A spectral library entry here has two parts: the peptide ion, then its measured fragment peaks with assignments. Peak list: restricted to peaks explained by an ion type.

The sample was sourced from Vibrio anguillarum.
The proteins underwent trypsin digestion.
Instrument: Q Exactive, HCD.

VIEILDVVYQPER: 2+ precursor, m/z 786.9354
136.076 19 immonium Y
175.119 31 y1
185.165 100 a2
187.108 3 internal DV-CO
199.108 4 internal PE-CO
199.181 8 internal IL-CO
201.124 5 internal LD-CO
213.160 92 b2
215.103 4 internal DV
215.139 25 internal IE-CO
225.124 4 internal IE-H2O
226.119 4 internal QP
227.103 6 internal PE
227.176 8 internal IL
229.119 10 internal LD
243.134 32 internal IE
292.130 3 internal YQ
314.171 7 internal DVV
314.208 5 a3
324.192 3 b3-H2O
328.186 8 internal LDV
338.208 4 internal IEI-H2O
342.203 85 b3
356.218 14 internal IEI
384.188 22 y3-NH3
401.215 40 y3
427.256 4 internal LDVV
427.292 7 a4
455.287 18 b4
471.246 6 internal EILD
511.263 5 y4-H2O
512.247 5 y4-NH3
529.274 15 y4
683.399 4 b6
692.337 36 y5
791.406 37 y6
890.474 30 y7
1005.501 41 y8
1118.586 28 y9
1231.670 9 y10
1360.715 9 y11
Probability correct: 0.99